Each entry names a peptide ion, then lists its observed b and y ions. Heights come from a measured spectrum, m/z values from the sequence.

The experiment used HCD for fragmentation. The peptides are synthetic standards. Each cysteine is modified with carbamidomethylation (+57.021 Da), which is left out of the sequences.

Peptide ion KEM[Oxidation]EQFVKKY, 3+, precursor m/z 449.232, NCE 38
- 182.081 33 y(1)
- 203.094 3 b(3)(2+)
- 219.639 1 y(3)(2+)
- 258.145 8 b(2)
- 267.615 5 b(4)(2+)
- 269.173 7 y(4)(2+)
- 310.176 100 y(2)
- 331.644 2 b(5)(2+)
- 342.708 7 y(5)(2+)
- 406.737 2 y(6)(2+)
- 438.271 52 y(3)
- 518.760 2 b(8)(2+)
- 534.223 23 b(4)
- 537.340 17 y(4)
- 544.776 2 y(8)(2+)
- 582.808 1 b(9)(2+)
- 662.281 8 b(5)
- 684.408 9 y(5)
- 809.350 3 b(6)
- 812.466 2 y(6)
- 908.418 2 b(7)
- 941.509 2 y(7)
- 1036.513 1 b(8)

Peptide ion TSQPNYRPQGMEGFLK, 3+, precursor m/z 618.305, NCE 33
- 147.113 18 y(1)
- 189.087 8 b(2)
- 204.136 1 y(3)(2+)
- 260.197 12 y(2)
- 317.146 1 b(3)
- 391.199 1 y(7)(2+)
- 407.265 1 y(3)
- 464.287 7 y(4)
- 503.755 2 y(9)(2+)
- 565.273 1 b(10)(2+)
- 581.805 4 y(10)(2+)
- 593.329 3 y(5)
- 630.793 1 b(11)(2+)
- 663.337 6 y(11)(2+)
- 695.314 1 b(12)(2+)
- 720.359 9 y(12)(2+)
- 724.370 1 y(6)
- 768.885 100 y(13)(2+)
- 781.391 6 y(7)
- 832.914 4 y(14)(2+)
- 847.406 1 b(7)
- 876.430 3 y(15)(2+)
- 944.458 1 b(8)
- 1006.503 5 y(9)
- 1439.710 1 y(12)

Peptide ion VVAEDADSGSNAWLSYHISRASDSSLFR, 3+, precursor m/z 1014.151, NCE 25
- 175.119 22 y(1)
- 199.144 100 b(2)
- 270.181 48 b(3)
- 514.251 17 b(5)
- 609.336 46 y(5)
- 688.357 18 y(12)(2+)
- 811.394 13 y(7)
- 813.405 36 y(14)(2+)
- 869.947 40 y(15)(2+)
- 962.987 18 y(16)(2+)
- 998.505 13 y(17)(2+)
- 1055.527 27 y(18)(2+)
- 1127.554 37 y(20)(2+)
- 1216.559 14 b(23)(2+)
- 1228.583 42 y(22)(2+)
- 1264.102 34 y(23)(2+)
- 1321.615 23 y(24)(2+)
- 1421.655 15 y(26)(2+)

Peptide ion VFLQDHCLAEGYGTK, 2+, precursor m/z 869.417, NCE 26
- 147.113 16 y(1)
- 247.144 58 b(2)
- 248.160 13 y(2)
- 305.182 44 y(3)
- 360.228 15 b(3)
- 468.245 14 y(4)
- 488.287 7 b(4)
- 525.267 45 y(5)
- 568.264 12 y(10)(2+)
- 603.314 12 b(5)
- 625.777 8 y(11)(2+)
- 635.798 5 b(11)(2+)
- 654.309 25 y(6)
- 689.806 28 y(12)(2+)
- 725.346 22 y(7)
- 740.373 17 b(6)
- 746.348 100 y(13)(2+)
- 796.364 2 b(14)(2+)
- 819.883 41 y(14)(2+)
- 838.430 24 y(8)
- 900.403 14 b(7)
- 998.461 36 y(9)
- 1013.487 18 b(8)
- 1084.524 17 b(9)
- 1135.520 39 y(10)
- 1213.567 25 b(10)
- 1250.547 35 y(11)
- 1270.589 11 b(11)
- 1378.606 16 y(12)
- 1433.652 13 b(12)
- 1490.673 3 b(13)
- 1491.690 17 y(13)
- 1591.721 4 b(14)

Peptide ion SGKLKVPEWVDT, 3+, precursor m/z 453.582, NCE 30
- 120.066 100 y(1)
- 145.061 6 b(2)
- 235.092 25 y(2)
- 257.671 2 b(5)(2+)
- 273.156 15 b(3)
- 307.205 23 b(6)(2+)
- 355.732 4 b(7)(2+)
- 386.240 34 b(4)
- 420.253 16 b(8)(2+)
- 513.293 52 b(9)(2+)
- 514.335 15 b(5)
- 562.827 15 b(10)(2+)
- 613.403 35 b(6)
- 620.340 12 b(11)(2+)
- 710.456 1 b(7)
- 839.499 13 b(8)
- 1025.578 12 b(9)

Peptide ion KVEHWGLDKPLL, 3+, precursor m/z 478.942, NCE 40
- 132.102 40 y(1)
- 228.171 8 b(2)
- 245.186 37 y(2)
- 247.640 9 b(4)(2+)
- 340.679 10 b(5)(2+)
- 342.239 100 y(3)
- 357.213 20 b(3)
- 369.190 10 b(6)(2+)
- 425.732 4 b(7)(2+)
- 470.334 19 y(4)
- 471.276 1 y(8)(2+)
- 483.246 8 b(8)(2+)
- 494.272 89 b(4)
- 539.806 9 y(9)(2+)
- 547.293 4 b(9)(2+)
- 585.361 11 y(5)
- 595.819 1 b(10)(2+)
- 604.327 1 y(10)(2+)
- 652.362 4 b(11)(2+)
- 653.861 2 y(11)(2+)
- 680.352 7 b(5)
- 698.445 3 y(6)
- 737.373 12 b(6)
- 755.466 16 y(7)
- 850.457 6 b(7)
- 941.545 8 y(8)
- 965.484 16 b(8)
- 1078.604 2 y(9)
- 1093.579 2 b(9)

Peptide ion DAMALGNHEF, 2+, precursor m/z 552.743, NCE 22
- 166.086 100 y(1)
- 187.071 15 b(2)
- 318.112 29 b(3)
- 389.149 38 b(4)
- 459.711 23 y(8)(2+)
- 502.233 14 b(5)
- 603.252 52 y(5)
- 716.336 39 y(6)
- 787.373 36 y(7)
- 918.414 11 y(8)
- 939.399 7 b(9)

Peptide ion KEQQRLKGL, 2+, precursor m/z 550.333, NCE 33
- 132.102 2 y(1)
- 189.123 6 y(2)
- 258.145 8 b(2)
- 317.218 16 y(3)
- 335.685 5 b(5)(2+)
- 421.764 7 y(7)(2+)
- 456.275 71 b(7)(2+)
- 484.785 16 b(8)(2+)
- 486.285 12 y(8)(2+)
- 586.404 10 y(5)
- 670.363 9 b(5)
- 714.462 20 y(6)
- 783.447 35 b(6)
- 842.521 86 y(7)
- 911.542 8 b(7)
- 971.563 100 y(8)

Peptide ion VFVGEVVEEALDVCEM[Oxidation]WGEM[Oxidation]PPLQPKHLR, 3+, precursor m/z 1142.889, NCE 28
- 175.119 49 y(1)
- 247.144 100 b(2)
- 288.203 13 y(2)
- 346.213 13 b(3)
- 425.262 15 y(3)
- 532.277 34 b(5)
- 543.333 10 y(9)(2+)
- 631.345 25 b(6)
- 650.410 40 y(5)
- 1059.536 8 b(10)
- 1070.510 14 y(17)(2+)
- 1085.658 41 y(9)
- 1184.566 23 y(19)(2+)
- 1220.084 13 y(20)(2+)
- 1232.693 9 y(10)
- 1284.606 16 y(21)(2+)
- 1349.127 34 y(22)(2+)
- 1398.661 22 y(23)(2+)
- 1541.228 12 y(26)(2+)
- 1590.762 17 y(27)(2+)

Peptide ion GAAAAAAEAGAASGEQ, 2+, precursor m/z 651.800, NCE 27
- 129.066 4 b(2)
- 147.076 100 y(1)
- 200.103 20 b(3)
- 271.140 26 b(4)
- 276.119 9 y(2)
- 333.140 12 y(3)
- 342.177 33 b(5)
- 413.214 35 b(6)
- 420.173 28 y(4)
- 484.251 18 b(7)
- 491.210 20 y(5)
- 562.247 7 y(6)
- 613.294 27 b(8)
- 619.268 17 y(7)
- 684.331 17 b(9)
- 690.305 19 y(8)
- 741.353 12 b(10)
- 812.390 16 b(11)
- 819.348 9 y(9)
- 883.427 10 b(12)
- 890.385 9 y(10)
- 961.422 6 y(11)
- 970.459 4 b(13)
- 1027.480 2 b(14)
- 1032.459 3 y(12)
- 1103.496 1 y(13)
- 1156.523 6 b(15)